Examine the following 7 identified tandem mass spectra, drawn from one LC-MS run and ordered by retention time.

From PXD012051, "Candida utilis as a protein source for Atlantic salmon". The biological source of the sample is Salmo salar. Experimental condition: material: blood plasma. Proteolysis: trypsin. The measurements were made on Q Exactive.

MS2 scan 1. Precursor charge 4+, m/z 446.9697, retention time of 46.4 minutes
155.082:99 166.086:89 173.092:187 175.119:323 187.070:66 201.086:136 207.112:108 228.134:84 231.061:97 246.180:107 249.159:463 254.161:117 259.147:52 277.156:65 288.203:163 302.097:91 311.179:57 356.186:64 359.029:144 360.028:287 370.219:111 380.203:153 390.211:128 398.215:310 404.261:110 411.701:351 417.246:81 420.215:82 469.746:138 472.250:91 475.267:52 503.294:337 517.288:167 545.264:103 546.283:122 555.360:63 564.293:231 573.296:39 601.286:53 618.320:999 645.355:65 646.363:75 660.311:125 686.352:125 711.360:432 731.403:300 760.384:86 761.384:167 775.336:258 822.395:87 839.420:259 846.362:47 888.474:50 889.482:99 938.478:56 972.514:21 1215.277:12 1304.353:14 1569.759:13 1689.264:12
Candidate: RPGSFDDAVQFC(cam)TKR via the M+1 peak
Confidence: 99%
Neutral mass: 1783.850 Da (M+1 peak)
Ions assigned:
711.36 → y5
411.70 → y6-NH3++
175.12 → y1
398.22 → b4
839.42 → y6
775.34 → b7
564.29 → y4
380.20 → b4-H2O
469.75 → y7++
660.31 → b6
546.28 → y4-H2O
254.16 → b2
370.22 → a4
404.26 → y3
302.10 → internal DDA
822.40 → y6-NH3
420.22 → y6++
356.19 → y5++
311.18 → b3
938.48 → y7

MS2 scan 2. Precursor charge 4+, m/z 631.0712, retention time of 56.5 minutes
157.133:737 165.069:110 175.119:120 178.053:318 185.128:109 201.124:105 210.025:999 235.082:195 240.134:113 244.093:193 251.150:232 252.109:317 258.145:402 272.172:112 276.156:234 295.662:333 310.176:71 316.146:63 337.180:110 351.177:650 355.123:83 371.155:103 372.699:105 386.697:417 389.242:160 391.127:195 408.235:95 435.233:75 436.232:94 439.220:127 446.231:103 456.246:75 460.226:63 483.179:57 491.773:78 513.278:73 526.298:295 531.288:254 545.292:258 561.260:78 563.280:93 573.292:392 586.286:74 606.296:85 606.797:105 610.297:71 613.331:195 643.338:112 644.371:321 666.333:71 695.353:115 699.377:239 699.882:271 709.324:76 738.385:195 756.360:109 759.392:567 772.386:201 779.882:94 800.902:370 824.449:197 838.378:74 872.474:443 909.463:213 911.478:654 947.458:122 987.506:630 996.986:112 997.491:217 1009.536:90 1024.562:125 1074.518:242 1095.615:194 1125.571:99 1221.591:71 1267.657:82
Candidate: ALNHHQAFSDIINRYPDHLEK via the M+3 peak
Confidence: 85%
Alternatives: ALNHHQAFSDIIN(deam)RYPDHLEK via the M+2 peak (10%)
Deamidation and a 13C precursor both add about 1 Da.
Taxon: Salmo salar
Neutral mass: 2520.256 Da (M+3 peak)
Ions assigned, taking the likeliest candidate:
157.13 → a2
351.18 → b6++
386.70 → b7++
258.15 → y2-H2O
573.29 → b5
800.90 → b14-NH3++
526.30 → y4
699.88 → y11++ 13C
545.29 → a5
699.38 → y11++
276.16 → y2
997.49 → b17++ 13C
909.46 → y15++
772.39 → b7
738.39 → y6
389.24 → y3
996.99 → b17++
185.13 → b2
408.24 → a4
436.23 → b4
1267.66 → y10-NH3
561.26 → b10++
456.25 → internal DIIN
460.23 → b8++

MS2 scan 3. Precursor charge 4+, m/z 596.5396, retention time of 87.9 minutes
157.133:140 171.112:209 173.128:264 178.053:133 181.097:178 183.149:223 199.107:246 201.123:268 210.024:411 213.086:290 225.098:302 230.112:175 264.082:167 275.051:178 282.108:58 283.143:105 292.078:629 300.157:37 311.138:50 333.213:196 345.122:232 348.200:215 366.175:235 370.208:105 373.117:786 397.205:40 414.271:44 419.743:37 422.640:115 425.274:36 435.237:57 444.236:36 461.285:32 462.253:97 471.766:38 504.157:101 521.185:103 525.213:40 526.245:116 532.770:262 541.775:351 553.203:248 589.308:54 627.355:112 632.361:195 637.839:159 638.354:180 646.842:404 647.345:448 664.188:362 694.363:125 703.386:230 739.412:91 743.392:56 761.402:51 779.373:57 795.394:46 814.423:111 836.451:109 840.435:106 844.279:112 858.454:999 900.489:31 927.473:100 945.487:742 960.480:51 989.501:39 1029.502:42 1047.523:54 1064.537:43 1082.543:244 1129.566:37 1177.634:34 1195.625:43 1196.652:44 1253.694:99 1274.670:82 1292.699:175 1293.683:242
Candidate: MC(cam)PDC(cam)PTLLPLHSPEGLESVK via the M+3 peak
Confidence: 99%
Taxon: Salmo salar
Neutral mass: 2382.129 Da (M+3 peak)
Ions assigned:
858.45 → y8
373.12 → internal C(cam)PD
945.49 → y9
292.08 → b2
647.35 → y12++ 13C
646.84 → y12++
664.19 → b5
541.78 → y10++
225.10 → internal HS
213.09 → internal PD
532.77 → y10-H2O++
199.11 → internal PT
1082.54 → y10
703.39 → y13++
348.20 → internal PLH
171.11 → internal GL
333.21 → y3
632.36 → y6
181.10 → internal PT-H2O
264.08 → a2
637.84 → y12-H2O++
844.28 → b7-H2O
504.16 → b4
927.47 → y9-H2O
462.25 → y4
1274.67 → y12-H2O
743.39 → y7-H2O
589.31 → y11-H2O++
761.40 → y7
1064.54 → y10-H2O
1195.63 → y11
397.21 → internal PEGL
300.16 → internal EGL
425.27 → internal PTLL
461.29 → internal LPLH

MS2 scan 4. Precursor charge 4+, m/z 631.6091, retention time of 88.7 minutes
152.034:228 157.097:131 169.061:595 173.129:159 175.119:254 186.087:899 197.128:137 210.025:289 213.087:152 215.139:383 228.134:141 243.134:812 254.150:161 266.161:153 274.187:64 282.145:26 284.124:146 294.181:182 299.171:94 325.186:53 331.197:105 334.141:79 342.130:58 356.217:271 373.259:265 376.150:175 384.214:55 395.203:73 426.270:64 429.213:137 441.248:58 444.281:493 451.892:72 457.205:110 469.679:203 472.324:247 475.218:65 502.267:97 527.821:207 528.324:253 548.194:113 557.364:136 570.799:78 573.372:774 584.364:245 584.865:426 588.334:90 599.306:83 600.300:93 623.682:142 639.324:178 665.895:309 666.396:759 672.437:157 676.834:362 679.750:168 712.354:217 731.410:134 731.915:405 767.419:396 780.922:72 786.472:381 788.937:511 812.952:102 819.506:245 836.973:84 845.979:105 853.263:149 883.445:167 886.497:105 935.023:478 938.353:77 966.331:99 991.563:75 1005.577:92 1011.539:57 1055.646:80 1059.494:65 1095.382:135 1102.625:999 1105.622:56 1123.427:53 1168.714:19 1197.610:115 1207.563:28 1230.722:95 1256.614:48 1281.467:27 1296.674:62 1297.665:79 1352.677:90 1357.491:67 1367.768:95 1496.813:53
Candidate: GQIEIIPFKEHKPADFVTVVVR via the M+1 peak
Confidence: 99%
Taxon: Salmo salar
Neutral mass: 2522.407 Da (M+1 peak)
Ions assigned:
1102.63 → y10
186.09 → b2
573.37 → y5
169.06 → b2-NH3
935.02 → y16++
767.42 → internal PFKEHK
356.22 → internal IEI
373.26 → y3
175.12 → y1
472.32 → y4
819.51 → y7
639.32 → internal PFKEH
672.44 → y6
284.12 → internal PAD
623.68 → y16+++
886.50 → y15++
812.95 → y14++
502.27 → internal PFKE
1230.72 → y11
1367.77 → y12
299.17 → b3
1005.58 → y9
334.14 → internal ADF
991.56 → y17++
395.20 → internal KEH
274.19 → y2
1496.81 → y13
282.15 → b3-NH3

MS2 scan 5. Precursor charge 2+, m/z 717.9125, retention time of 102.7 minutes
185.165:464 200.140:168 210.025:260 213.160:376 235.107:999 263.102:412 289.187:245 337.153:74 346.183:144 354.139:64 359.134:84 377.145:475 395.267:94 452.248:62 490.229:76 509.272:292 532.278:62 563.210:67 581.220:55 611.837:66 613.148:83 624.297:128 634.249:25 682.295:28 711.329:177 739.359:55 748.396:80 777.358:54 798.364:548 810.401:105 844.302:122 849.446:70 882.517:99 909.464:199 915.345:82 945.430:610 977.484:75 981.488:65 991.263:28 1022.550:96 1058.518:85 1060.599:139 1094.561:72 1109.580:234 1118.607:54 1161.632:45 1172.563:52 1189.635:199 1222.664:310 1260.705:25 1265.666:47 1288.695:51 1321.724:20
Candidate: LVLSIVALNDEVK, carrying a sodium ion in place of a proton (+21.982 Da) at an undetermined site
Confidence: 90%
Taxon: Salmo salar
Neutral mass: 1433.810 Da
Ions assigned:
185.17 → a2
213.16 → b2
1222.66 → y11
1109.58 → y10
1189.64 → b11
909.46 → y8
1060.60 → b10
810.40 → y7
1022.55 → y9
395.27 → b4-H2O
611.84 → y11++
739.36 → y6
1321.72 → y12

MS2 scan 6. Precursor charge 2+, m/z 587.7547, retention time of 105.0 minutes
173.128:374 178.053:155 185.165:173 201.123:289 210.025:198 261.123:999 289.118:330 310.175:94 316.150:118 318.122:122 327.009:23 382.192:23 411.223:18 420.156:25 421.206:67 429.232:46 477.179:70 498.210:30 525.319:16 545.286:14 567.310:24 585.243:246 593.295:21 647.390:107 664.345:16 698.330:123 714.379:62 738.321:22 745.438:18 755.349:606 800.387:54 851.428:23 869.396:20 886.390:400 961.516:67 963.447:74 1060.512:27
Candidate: (+26)-DFMGLSYC(cam)R
Confidence: 85%
Neutral mass: 1173.495 Da
Ions assigned:
261.12 → a2
755.35 → y6
886.39 → y7
173.13 → internal LS-CO
289.12 → b2
201.12 → internal LS
585.24 → y4
698.33 → y5
318.12 → y2-NH3
477.18 → b4
421.21 → internal GLSY
498.21 → y3
420.16 → b3
738.32 → y6-NH3

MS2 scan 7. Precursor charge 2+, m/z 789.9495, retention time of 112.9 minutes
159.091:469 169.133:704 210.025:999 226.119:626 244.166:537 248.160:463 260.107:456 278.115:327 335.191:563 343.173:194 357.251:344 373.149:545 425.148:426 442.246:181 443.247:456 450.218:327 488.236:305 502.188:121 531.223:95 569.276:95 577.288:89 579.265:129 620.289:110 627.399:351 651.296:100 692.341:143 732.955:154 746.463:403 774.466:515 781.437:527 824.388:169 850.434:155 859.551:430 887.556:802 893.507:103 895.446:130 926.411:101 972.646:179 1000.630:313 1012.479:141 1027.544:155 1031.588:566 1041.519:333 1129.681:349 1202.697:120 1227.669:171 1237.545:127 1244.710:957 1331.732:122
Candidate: RPFLLFILEDSTK
Confidence: 99%
Taxon: Salmo salar
Neutral mass: 1577.884 Da
Ions assigned:
1244.71 → b10
887.56 → b7
335.19 → y3
781.44 → p-NH3++
774.47 → b6
248.16 → y2
859.55 → a7
627.40 → b5
1129.68 → b9
450.22 → y4
1000.63 → b8
1227.67 → b10-NH3
692.34 → y6
579.27 → y5
1331.73 → b11